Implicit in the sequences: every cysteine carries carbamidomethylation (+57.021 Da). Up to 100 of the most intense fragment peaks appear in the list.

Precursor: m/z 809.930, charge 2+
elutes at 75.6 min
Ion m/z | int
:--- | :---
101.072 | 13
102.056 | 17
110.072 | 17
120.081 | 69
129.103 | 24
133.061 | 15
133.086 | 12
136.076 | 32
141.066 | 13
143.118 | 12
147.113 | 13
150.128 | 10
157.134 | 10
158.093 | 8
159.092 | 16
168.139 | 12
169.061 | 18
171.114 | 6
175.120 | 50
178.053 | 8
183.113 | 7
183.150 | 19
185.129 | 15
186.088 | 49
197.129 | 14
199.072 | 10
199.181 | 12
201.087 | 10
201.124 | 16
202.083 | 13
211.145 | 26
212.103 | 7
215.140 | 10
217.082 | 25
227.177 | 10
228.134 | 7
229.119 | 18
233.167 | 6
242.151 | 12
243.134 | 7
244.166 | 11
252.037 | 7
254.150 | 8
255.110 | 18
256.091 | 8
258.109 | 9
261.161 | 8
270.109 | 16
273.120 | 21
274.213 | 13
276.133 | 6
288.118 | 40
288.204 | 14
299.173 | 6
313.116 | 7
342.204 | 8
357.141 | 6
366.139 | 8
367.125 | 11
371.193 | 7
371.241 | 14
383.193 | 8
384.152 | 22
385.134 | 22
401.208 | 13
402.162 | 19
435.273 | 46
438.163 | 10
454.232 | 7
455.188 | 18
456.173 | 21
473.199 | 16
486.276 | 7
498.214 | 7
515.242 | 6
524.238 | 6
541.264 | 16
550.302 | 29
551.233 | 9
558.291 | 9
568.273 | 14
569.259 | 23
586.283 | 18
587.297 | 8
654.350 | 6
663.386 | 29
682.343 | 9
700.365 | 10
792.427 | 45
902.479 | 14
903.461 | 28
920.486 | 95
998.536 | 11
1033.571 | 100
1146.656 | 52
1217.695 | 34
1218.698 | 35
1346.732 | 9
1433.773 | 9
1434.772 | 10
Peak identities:
- 175.120: y(1) +R
- 288.204: y(2) +L
- 435.273: y(3) +F
- 550.302: y(4) +D
- 663.386: y(5) +I
- 792.427: y(6) +E
- 920.486: y(7) +Q
- 1033.571: y(8) +I
- 1146.656: y(9) +L
- 1217.695: y(10) +A
- 1346.732: y(11) +E
- 1433.773: y(12) +S
- 186.088: b(2) +AN
- 273.120: b(3) +S
- 402.162: b(4) +E
- 473.199: b(5) +A
- 586.283: b(6) +L
- 902.479: y(7)-H2O
- 903.461: y(7)-NH3
- 169.061: b(2)-NH3
- 255.110: b(3)-H2O
- 256.091: b(3)-NH3
- 384.152: b(4)-H2O
- 385.134: b(4)-NH3
- 455.188: b(5)-H2O
- 456.173: b(5)-NH3
- 568.273: b(6)-H2O
- 569.259: b(6)-NH3
- 682.343: b(7)-NH3
- 158.093: a(2)
- 558.291: a(6)
- 157.134: int AL-CO
- 185.129: int AL
- 199.072: int SE-H2O
- 199.181: int LI-CO
- 201.087: int EA
- 201.124: int ID-CO
- 202.083: int NS
- 215.140: int EI-CO
- 217.082: int SE
- 227.177: int LI
- 229.119: int ID
- 233.167: int FL-CO
- 242.151: int IQ
- 243.134: int EI
- 258.109: int QE
- 261.161: int FL
- 270.109: int SEA-H2O
- 288.118: int SEA
- 371.193: int IQE
- 101.072: Q immonium
- 102.056: E immonium
- 120.081: F immonium
- 1218.698: y(10) iso1
- 1434.772: y(12) iso1
ID: ANSEALIQEIDFLR - secure
Formula: C71H115N19O24
Theoretical neutral mass: 1617.8362 Da
Intensity explained: 72%
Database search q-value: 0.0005
Neutral mass: 1617.845 Da
Termini: one end was not made by the enzyme

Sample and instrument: The origin of the sample is Homo sapiens. Sample conditions: strain: SK-MEL-103; material: cells; treatment: bait: FLAG-S-NRAS Q61R; extract: tandem affinity purification (anti-FLAG then S-protein). The proteins were cleaved with trypsin. Run on Q Exactive, fragmented with HCD.